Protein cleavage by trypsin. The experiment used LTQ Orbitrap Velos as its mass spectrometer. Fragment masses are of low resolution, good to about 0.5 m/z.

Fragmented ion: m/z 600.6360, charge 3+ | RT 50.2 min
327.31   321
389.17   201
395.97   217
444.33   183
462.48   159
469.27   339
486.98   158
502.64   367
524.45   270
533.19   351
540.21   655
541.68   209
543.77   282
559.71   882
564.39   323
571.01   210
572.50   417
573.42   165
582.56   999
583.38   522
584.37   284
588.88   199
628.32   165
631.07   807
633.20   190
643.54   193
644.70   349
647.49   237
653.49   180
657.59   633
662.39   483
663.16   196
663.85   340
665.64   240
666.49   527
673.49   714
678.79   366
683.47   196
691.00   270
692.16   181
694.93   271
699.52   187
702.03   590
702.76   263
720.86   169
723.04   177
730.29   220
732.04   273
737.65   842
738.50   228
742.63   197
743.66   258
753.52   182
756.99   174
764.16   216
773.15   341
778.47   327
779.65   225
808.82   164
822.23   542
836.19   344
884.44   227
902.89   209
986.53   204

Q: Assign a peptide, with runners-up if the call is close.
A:
  (ac)-AAAAAAAAAAMTAAGGGGAGAAR | good

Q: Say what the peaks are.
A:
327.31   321 b4
389.17   201 none
395.97   217 none
444.33   183 none
462.48   159 none
469.27   339 b6
486.98   158 none
502.64   367 y6
524.45   270 y13^2
533.19   351 none
540.21   655 b7
541.68   209 none
543.77   282 none
559.71   882 y14^2 or y7
564.39   323 b14^2
571.01   210 none
572.50   417 none
573.42   165 none
582.56   999 none
583.38   522 none
584.37   284 none
588.88   199 none
628.32   165 none
631.07   807 y16^2
633.20   190 none
643.54   193 none
644.70   349 none
647.49   237 none
653.49   180 none
657.59   633 none
662.39   483 none
663.16   196 none
663.85   340 none
665.64   240 none
666.49   527 y17^2
673.49   714 y9
678.79   366 b18^2
683.47   196 none
691.00   270 none
692.16   181 none
694.93   271 none
699.52   187 none
702.03   590 y18^2
702.76   263 none
720.86   169 none
723.04   177 none
730.29   220 none
732.04   273 none
737.65   842 y19^2
738.50   228 none
742.63   197 b20^2
743.66   258 none
753.52   182 b10
756.99   174 none
764.16   216 none
773.15   341 y20^2
778.47   327 none
779.65   225 none
808.82   164 y21^2
822.23   542 none
836.19   344 none
884.44   227 b11
902.89   209 none
986.53   204 none

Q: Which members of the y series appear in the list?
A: y6, y9, y13, y16, y17, y18, y19, y20 and y21.